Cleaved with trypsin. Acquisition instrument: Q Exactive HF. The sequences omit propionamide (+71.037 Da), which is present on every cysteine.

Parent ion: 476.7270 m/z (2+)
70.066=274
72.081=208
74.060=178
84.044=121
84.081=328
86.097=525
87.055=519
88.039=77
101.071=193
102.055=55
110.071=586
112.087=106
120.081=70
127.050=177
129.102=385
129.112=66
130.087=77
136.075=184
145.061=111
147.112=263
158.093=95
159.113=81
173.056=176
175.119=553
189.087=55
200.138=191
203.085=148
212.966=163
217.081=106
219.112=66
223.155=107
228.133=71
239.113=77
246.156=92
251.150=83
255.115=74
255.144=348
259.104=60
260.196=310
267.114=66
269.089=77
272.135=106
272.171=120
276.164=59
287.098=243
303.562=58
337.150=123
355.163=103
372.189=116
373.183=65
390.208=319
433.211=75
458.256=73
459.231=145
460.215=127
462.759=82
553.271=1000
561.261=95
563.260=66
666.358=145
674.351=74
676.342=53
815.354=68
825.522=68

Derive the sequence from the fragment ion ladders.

The precursor appears at m/z 476.7270 with charge 2+; its neutral mass is 951.439 Da.

y series, read from the C-terminus, beginning at water plus a proton (19.018):
y1 175.119: +156.101 = R
y2 276.164: +101.045 = T
y3 390.208: +114.044 = N
y4 553.271: +163.063 = Y
y5 666.358: +113.087 = L/I
From the last y ion to the intact peptide (MH+): 286.09 = a gap of unknown composition

The b ions, taken from the N-terminus, build up from a proton (1.007):
b2 173.056: +172.049 = a gap consistent with D + G
b3 287.098: +114.042 = N

Putting the steps together: {172.049}NLYNTR. This is not a full sequence. Any L could be I.

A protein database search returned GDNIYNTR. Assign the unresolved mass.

172.049 Da is GD, whose residues add up to 172.048.
Calculated mass 951.441 Da; observed 951.439 Da.

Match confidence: high, 99%
Matched peaks: 175.119 -> y1; 276.164 -> y2; 390.208 -> y3; 553.271 -> y4; 666.358 -> y5; 173.056 -> b2; 287.098 -> b3; 158.093 -> y1-NH3; 373.183 -> y3-NH3; 269.089 -> b3-H2O; 145.061 -> a2; 259.104 -> a3; 74.060 -> immonium T; 86.097 -> immonium L/I; 87.055 -> immonium N; 88.039 -> immonium D; 112.087 -> immonium R-NH3; 129.112 -> immonium R; 136.075 -> immonium Y